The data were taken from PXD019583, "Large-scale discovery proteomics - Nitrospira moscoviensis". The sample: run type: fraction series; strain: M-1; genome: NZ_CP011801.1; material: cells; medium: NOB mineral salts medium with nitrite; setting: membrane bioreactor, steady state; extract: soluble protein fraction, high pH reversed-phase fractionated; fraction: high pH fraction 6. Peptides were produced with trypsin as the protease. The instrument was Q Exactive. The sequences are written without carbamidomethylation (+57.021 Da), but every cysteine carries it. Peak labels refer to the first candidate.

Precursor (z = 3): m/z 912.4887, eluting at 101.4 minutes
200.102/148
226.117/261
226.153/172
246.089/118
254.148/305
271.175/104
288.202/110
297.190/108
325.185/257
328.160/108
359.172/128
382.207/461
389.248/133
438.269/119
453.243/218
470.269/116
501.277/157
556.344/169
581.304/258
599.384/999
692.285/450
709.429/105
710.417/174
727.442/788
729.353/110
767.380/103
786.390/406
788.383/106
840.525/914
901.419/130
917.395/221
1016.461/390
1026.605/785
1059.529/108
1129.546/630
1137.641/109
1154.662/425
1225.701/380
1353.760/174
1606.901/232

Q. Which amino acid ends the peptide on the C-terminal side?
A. That is arginine (R).

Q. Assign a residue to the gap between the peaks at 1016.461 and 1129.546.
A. Observed difference: 113.085. Matching residue: leucine or isoleucine (L/I). Residue mass: 113.084.

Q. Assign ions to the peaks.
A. [(599.384, "y5+"), (840.525, "y7+"), (727.442, "y6+"), (1026.605, "y8+"), (1129.546, "b11+"), (382.207, "int. PGVQ"), (692.285, "b6+"), (1154.662, "y9+"), (1016.461, "b10+"), (1225.701, "y10+"), (254.148, "int. PGV"), (226.117, "b2-H2O+"), (581.304, "int. PGVQAQ"), (325.185, "int. PGAV"), (1606.901, "y14+"), (917.395, "b9+"), (453.243, "int. PGVQA"), (1353.760, "y11+"), (710.417, "y6-NH3+"), (200.102, "int. QA"), (389.248, "y3+"), (438.269, "int. PGAVI"), (288.202, "y2+"), (1137.641, "y9-NH3+"), (328.160, "int. QAQ"), (709.429, "y6-H2O+"), (271.175, "y2-NH3+")]

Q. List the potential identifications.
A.
- DKEGFDPGAVIPGVQAQWIQPLTIR | 99%

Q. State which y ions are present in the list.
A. y2, y3, y5, y6, y7, y8, y9, y10, y11 and y14.

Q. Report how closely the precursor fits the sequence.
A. That is an error of 0.0 ppm, since the calculated m/z is 912.4887.

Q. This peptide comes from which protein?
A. Plastocyanin-like domain-containing protein (NITMOv2_3660, A0A0K2GHG0), residues 185 to 209.

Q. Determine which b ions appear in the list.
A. b6, b9, b10 and b11.